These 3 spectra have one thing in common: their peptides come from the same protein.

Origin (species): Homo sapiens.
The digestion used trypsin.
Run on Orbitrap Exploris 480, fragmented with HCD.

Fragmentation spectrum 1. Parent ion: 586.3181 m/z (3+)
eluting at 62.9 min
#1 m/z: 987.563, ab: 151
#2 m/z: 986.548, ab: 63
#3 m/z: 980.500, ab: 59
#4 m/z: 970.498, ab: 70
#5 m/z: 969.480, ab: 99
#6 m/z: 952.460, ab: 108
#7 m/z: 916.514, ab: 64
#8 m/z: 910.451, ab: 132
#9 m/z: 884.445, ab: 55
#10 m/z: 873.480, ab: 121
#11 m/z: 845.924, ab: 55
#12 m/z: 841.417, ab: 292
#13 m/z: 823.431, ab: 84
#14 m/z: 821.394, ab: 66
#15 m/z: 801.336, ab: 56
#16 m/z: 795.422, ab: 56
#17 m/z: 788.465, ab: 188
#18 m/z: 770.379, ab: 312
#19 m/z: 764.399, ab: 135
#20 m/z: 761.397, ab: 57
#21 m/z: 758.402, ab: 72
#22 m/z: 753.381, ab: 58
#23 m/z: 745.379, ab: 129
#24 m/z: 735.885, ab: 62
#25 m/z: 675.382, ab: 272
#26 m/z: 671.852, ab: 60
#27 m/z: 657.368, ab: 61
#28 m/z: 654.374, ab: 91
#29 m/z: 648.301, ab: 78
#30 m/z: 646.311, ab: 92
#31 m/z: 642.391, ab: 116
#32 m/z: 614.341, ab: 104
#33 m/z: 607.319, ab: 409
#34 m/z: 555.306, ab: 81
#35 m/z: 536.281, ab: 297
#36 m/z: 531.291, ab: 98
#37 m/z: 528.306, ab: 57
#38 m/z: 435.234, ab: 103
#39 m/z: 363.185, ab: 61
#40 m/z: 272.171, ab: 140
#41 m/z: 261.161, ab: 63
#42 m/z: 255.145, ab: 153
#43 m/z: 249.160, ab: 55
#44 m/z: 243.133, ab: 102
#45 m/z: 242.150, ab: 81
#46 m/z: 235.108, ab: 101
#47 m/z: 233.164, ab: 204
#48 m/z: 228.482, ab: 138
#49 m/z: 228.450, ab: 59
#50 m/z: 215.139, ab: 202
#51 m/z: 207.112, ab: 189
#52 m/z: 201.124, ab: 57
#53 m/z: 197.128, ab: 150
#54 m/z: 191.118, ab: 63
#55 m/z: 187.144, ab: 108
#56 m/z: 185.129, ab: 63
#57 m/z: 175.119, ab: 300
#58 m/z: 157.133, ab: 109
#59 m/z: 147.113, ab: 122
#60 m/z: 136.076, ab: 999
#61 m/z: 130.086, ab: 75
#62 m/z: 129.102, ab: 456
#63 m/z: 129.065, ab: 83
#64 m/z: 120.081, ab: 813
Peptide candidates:
1. KALQSFIQAYATYPR (confidence 0.99)
Marked peaks: 136.08 [imm Y], 120.08 [imm F], 607.32 [y5], 770.38 [y6], 175.12 [y1], 536.28 [y4], 841.42 [y7], 675.38 [b6], 233.16 [internal FI-CO], 207.11 [internal SF-CO], 788.47 [b7], 255.15 [y2-NH3], 987.56 [b9], 272.17 [y2], 157.13 [internal AL-CO], 952.46 [y8-NH3], 435.23 [y3], 235.11 [internal SF], 969.48 [y8], 242.15 [internal LQ], 916.51 [b8], 185.13 [internal AL], 261.16 [internal FI], 657.37 [b6-H2O], 528.31 [b5]

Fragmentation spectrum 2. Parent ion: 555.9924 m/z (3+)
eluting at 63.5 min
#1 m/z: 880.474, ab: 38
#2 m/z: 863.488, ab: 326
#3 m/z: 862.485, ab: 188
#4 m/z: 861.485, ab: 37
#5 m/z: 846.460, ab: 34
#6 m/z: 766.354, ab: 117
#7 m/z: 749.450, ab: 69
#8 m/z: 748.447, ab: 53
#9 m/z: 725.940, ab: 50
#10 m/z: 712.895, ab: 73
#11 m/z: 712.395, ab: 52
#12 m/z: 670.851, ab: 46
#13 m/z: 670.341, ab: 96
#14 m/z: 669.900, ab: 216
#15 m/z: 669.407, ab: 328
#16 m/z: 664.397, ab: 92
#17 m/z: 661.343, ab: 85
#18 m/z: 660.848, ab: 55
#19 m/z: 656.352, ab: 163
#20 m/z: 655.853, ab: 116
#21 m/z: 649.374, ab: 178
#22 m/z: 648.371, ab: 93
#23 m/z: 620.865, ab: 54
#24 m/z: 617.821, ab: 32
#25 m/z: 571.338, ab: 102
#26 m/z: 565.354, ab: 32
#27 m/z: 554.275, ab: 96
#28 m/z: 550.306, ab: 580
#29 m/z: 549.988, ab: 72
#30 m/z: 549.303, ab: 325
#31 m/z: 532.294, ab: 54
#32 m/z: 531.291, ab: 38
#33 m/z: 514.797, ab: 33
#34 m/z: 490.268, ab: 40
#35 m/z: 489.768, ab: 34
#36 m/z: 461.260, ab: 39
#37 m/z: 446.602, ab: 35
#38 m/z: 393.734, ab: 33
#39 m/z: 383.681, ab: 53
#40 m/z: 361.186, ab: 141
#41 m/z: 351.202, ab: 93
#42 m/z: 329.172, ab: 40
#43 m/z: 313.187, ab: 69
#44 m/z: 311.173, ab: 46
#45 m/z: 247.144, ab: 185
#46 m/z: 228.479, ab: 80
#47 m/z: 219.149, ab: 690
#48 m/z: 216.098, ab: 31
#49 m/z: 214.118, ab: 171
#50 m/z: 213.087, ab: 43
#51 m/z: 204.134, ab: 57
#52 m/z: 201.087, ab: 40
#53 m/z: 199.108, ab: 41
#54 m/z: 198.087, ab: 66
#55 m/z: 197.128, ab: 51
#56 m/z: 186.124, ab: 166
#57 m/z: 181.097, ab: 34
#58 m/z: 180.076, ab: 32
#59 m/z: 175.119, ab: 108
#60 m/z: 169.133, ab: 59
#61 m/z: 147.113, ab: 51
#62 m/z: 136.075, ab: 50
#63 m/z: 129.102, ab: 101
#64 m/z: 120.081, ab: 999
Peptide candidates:
1. QSIPVLLEGRDALVR (confidence 0.99)
Marked peaks: 863.49 [b8-NH3], 175.12 [y1], 571.34 [y10²⁺], 549.99 [precursor-H2O³⁺], 198.09 [b2-H2O], 725.94 [y13²⁺], 311.17 [b3-H2O], 446.60 [y12³⁺], 393.73 [y7²⁺], 514.80 [y9²⁺], 216.10 [b2]

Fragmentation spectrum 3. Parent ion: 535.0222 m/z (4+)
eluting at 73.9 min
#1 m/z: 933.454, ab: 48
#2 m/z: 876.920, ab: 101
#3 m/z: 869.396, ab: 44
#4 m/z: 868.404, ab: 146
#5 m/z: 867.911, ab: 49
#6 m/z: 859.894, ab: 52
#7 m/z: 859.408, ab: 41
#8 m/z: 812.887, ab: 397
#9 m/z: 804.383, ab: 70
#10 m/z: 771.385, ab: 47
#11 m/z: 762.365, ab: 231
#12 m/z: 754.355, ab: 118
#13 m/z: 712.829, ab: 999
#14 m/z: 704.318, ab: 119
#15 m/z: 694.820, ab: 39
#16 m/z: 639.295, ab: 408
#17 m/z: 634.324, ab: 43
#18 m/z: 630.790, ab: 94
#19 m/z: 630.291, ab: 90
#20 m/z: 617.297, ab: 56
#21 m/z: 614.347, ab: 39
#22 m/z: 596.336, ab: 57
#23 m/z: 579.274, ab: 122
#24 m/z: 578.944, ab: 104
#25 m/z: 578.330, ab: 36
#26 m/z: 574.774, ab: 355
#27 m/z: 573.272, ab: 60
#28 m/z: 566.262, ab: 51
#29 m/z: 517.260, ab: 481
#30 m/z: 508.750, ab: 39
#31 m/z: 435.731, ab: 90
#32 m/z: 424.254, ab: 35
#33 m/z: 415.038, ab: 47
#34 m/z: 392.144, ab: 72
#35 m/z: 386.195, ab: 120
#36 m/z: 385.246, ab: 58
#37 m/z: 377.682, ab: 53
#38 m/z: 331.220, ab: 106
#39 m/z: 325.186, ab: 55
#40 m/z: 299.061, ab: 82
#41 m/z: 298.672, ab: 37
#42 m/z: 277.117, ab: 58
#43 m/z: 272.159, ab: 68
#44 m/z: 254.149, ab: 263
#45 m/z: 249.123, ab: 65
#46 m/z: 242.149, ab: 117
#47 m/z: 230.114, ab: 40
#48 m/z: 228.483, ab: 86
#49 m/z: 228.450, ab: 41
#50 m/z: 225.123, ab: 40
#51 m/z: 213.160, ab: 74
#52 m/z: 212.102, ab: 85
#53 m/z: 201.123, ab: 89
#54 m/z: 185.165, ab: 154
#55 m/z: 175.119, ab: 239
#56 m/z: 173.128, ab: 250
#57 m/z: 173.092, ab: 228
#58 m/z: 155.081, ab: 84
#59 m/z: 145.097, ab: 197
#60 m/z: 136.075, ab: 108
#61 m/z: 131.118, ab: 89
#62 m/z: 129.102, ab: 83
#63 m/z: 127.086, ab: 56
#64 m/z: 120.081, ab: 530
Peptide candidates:
1. ATVLQTVFEDYVHSSERR (confidence 0.99)
Marked peaks: 712.83 [y11²⁺], 120.08 [imm F], 517.26 [y8²⁺], 639.30 [y10²⁺], 812.89 [y13²⁺], 574.77 [y9²⁺], 254.15 [b3-H2O], 173.13 [internal TV-CO], 175.12 [y1], 762.37 [y12²⁺], 173.09 [b2], 145.10 [a2], 185.17 [internal VL-CO], 868.40 [y14-NH3²⁺], 386.20 [y6²⁺], 704.32 [y11-NH3²⁺], 754.36 [y6-NH3], 242.15 [internal LQ], 136.08 [imm Y], 331.22 [y2], 876.92 [y14²⁺], 630.79 [y10-NH3²⁺], 435.73 [y7²⁺], 630.29 [y10-H2O²⁺], 201.12 [internal TV], 212.10 [internal QT-H2O], 155.08 [b2-H2O], 213.16 [internal VL], 392.14 [internal FED], 804.38 [y13-NH3²⁺], 272.16 [b3], 249.12 [internal FE-CO], 385.25 [b4], 277.12 [internal FE], 596.34 [b6-H2O], 617.30 [y5-NH3], 377.68 [y6-NH3²⁺], 566.26 [y9-NH3²⁺], 867.91 [y14-H2O²⁺], 933.45 [y15²⁺], 771.39 [y6], 634.32 [y5], 230.11 [internal QT], 614.35 [b6], 508.75 [y8-NH3²⁺]

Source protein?
ATP-dependent DNA helicase DDX31 (DDX31, Q9H8H2).

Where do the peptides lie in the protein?
QSIPVLLEGRDALVR (260-274), ATVLQTVFEDYVHSSERR (690-707), KALQSFIQAYATYPR (713-727).

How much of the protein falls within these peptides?
6% of the sequence (48 out of 851 residues).